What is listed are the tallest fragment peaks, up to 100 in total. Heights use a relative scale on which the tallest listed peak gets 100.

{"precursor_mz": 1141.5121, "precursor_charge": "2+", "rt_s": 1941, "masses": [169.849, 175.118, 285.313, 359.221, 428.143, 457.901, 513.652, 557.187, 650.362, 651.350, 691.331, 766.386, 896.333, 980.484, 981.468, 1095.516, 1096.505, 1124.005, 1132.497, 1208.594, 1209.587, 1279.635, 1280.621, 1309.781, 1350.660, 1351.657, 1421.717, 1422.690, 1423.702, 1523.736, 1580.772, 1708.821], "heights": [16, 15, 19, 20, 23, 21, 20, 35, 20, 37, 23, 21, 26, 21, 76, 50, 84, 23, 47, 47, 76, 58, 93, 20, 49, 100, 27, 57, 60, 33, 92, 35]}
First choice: QNSDEQGTAAAIDNTDFQ(deam)LSR (prob. 0.90)
Error: +0.1 ppm | Explained intensity: 66% | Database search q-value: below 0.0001 | Protein match: DUF8094 domain-containing protein (FEAC_28360, A0A0D8FQL1) | Species: Ferrimicrobium acidiphilum | Order not shown by the fragments: Q1-E5, N14-T15, F17-S20
Fragment annotation: 1351.66 [y12]; 1280.62 [y11]; 1580.77 [y15]; 1096.51 [y9]; 981.47 [y8]; 1209.59 [y10]; 1423.70 [y13 M+1]; 1422.69 [y13]; 1132.50 [prec-H2O(2+)]; 651.35 [y5]; 1708.82 [y16]; 557.19 [b5-NH3]; 1523.74 [y14]; 428.14 [b4-NH3]; 766.39 [y6]; 175.12 [y1]

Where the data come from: Taxonomy: Ferrimicrobium acidiphilum DSM 19497. Sample conditions: strain: DSM 19497; material: cells. Proteolytic enzyme: trypsin. Instrument = Orbitrap Fusion; fragmentation = HCD.